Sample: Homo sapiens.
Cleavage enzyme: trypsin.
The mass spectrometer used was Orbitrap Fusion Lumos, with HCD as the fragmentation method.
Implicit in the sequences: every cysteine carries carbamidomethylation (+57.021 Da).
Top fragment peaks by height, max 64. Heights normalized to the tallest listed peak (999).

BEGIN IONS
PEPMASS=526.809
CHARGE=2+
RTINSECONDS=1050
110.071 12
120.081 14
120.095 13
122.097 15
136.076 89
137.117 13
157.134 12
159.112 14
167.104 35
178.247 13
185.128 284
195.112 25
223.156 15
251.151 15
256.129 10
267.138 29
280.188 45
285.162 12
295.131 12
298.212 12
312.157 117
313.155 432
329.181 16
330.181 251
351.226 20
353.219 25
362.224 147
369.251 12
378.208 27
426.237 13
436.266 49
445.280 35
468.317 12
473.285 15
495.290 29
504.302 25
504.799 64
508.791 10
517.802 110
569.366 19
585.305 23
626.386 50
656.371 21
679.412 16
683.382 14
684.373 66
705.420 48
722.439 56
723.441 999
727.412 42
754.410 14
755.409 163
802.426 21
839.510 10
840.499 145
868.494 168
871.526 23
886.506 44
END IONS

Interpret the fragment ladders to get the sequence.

A neutral mass of 1051.603 Da follows from the precursor at m/z 526.809 with charge 2+.

In the y series, reading runs from the C-terminus and begins at water plus a proton (19.018):
y1 185.128: +166.110 = R(+10.01)
y2 298.212: +113.084 = L/I
y3 369.251: +71.039 = A
y4 468.317: +99.066 = V
y5 569.366: +101.049 = T
y6 626.386: +57.020 = G
y7 723.441: +97.055 = P
The gap from the last y ion to the whole peptide (MH+) is 329.17, which corresponds to a gap that this step does not resolve

Stepping through the b ions from the N-terminus, beginning from a proton (1.007):
b ion 330.181: +329.174 = a gap that this step does not resolve
b ion 585.305: +255.124 = a gap that this step does not resolve
b ion 684.373: +99.068 = V
b ion 755.409: +71.036 = A
b ion 868.494: +113.085 = L/I
Gap between the last b ion and the whole peptide (MH+, less water): 166.11 = R(+10.01)

Combined: [gap 329.174]PGTVALR(+10). These steps give only the mass of each gap. L is written for L/I.

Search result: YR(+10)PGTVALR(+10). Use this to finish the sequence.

The gap of 329.174 is YR(+10), calculated 329.173.
The peptide's calculated mass is 1051.604 Da.

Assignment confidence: 99%
Explained peaks: 723.441 y7, 313.155 b2-17, 185.128 y1, 330.181 b2, 868.494 b8, 755.409 b7, 362.224 y7^2+, 840.499 a8, 517.802 prec-18^2+, 136.076 immonium Y, 684.373 b6, 626.386 y6, 727.412 a7, 445.280 y8^2+, 378.208 b7^2+, 353.219 y7-18^2+, 585.305 b5, 569.366 y5, 329.181 internal-GTVA, 426.237 b8-17^2+, 298.212 y2, 468.317 y4, 369.251 y3, 256.129 internal-PGT